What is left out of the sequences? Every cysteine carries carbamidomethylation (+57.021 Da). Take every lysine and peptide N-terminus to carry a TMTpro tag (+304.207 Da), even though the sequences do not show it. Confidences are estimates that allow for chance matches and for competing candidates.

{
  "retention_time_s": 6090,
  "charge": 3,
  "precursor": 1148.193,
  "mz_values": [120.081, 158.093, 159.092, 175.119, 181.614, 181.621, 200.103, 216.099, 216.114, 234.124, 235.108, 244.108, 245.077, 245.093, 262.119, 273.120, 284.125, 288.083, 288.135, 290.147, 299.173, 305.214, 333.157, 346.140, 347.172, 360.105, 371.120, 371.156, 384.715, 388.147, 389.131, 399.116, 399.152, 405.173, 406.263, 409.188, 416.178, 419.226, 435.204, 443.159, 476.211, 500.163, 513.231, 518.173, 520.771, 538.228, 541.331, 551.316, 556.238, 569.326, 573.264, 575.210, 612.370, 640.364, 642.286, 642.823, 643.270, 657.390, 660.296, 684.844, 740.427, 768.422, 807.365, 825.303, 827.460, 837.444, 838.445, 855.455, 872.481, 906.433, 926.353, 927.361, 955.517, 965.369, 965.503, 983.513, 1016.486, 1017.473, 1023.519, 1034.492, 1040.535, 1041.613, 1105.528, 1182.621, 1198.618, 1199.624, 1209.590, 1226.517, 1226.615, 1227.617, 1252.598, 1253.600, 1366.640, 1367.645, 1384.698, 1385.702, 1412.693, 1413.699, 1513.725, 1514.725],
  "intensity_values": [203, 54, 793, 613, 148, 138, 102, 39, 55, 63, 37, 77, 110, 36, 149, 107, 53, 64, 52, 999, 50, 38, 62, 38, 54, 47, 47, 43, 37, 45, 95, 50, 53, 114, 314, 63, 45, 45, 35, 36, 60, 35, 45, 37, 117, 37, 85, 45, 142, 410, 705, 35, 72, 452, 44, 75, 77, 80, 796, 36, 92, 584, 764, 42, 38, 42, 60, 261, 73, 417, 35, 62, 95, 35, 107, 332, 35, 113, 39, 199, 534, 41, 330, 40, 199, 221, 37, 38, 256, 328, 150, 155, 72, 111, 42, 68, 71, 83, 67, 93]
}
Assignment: TYAQSQGWWTGDDEFNFAQVFSPADDR (0.99)
Chemical formula: C149[13C]7H213N37[15N]2O50
Calculated monoisotopic mass: 3441.5499 Da
Bond coverage: 21 of 26
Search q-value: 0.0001
Source protein: Secernin-1 (Scrn1, Q9CZC8)
Position in protein: 206-232
Taxon: Mus musculus
Order not shown by the fragments: T10-F15
Ions assigned: 290.147 y2, 660.296 y6, 159.092 imm. W, 807.365 y7, 573.264 y5, 175.119 y1, 768.422 b4, 1040.535 b7, 640.364 b3, 906.433 y8, 569.326 b2, 983.513 b6, 1105.528 y10, 1227.617 b8+i, 406.263 b1, 855.455 b5, 1226.615 b8, 1199.624 a8+i, 120.081 imm. F, 1198.618 a8, 1034.492 y9, 1253.600 y11+i, 1252.598 y11, 262.119 internal FN, 556.238 y5-NH3, 405.173 y3, 1017.473 y9-NH3, 1367.645 y12+i, 245.077 internal DE, 273.120 y2-NH3, 965.503 b6-H2O, 200.103 internal AQ, 389.131 internal TGDD, 955.517 a6, 740.427 a4, 541.331 a2, 1413.699 b9+i, 244.108 internal GW, 643.270 y6-NH3, 1366.640 y12, 612.370 a3, 1412.693 b9, 1385.702 a9+i, 288.083 internal GDD, 234.124 internal FN-CO, 409.188 internal FNF, 333.157 internal NFA, 476.211 y4, 216.114 internal GW-CO, 158.093 y1-NH3, 347.172 internal FAQ, 284.125 internal PAD, 399.152 internal PADD, 288.135 internal WT, 299.173 internal AQV, 360.105 internal DDE, 388.147 y3-NH3, 551.316 b2-H2O, 642.286 y6-H2O, 371.156 internal SPAD, 1384.698 a9, 837.444 b5-H2O, 216.099 internal QS, 827.460 a5, 305.214 tag ion, 538.228 internal EFNF, 235.108 internal YA, 1209.590 b8-NH3, 1016.486 y9-H2O

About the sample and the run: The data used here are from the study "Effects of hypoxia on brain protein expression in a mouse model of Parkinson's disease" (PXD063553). The sample was obtained from Mus musculus. Experimental condition: strain: C57BL/6J; material: substantia nigra; extract: phosphopeptide enrichment (Fe-NTA); method: TMTpro multiplex, Orbitrap LC-MS/MS; mixed conditions: alpha-synuclein monomer or preformed fibril injection, normoxia (21% oxygen) or hypoxia (11% oxygen). Digestion enzyme: trypsin. The experiment used HCD for fragmentation.